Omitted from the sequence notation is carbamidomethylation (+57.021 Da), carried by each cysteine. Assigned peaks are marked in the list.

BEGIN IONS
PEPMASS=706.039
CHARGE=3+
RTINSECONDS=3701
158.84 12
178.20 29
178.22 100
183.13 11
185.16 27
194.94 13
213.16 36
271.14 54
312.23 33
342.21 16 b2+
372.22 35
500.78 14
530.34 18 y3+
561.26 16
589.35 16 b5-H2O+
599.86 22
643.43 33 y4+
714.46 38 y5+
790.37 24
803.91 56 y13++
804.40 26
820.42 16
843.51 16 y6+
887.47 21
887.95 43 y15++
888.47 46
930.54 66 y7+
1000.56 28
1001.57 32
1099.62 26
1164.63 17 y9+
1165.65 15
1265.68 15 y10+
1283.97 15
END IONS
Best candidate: VK[GG]PAPDETSFSEALLK[GG]R
Match confidence: 90%
Calculated mass: 2115.0960 Da | Bond coverage: 9 of 16 | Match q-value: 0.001 | From protein: Interleukin enhancer-binding factor 2 (ILF2, Q12905) | Residues: 44-60 | Order taken from the database: V1-K2, P3-A4, P5-E7, S9-F10, L15-R17

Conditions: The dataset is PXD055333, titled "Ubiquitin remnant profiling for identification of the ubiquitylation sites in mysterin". The specimen is from Homo sapiens. Proteins were proteolysed with trypsin. Measured on Orbitrap Fusion Lumos (HCD).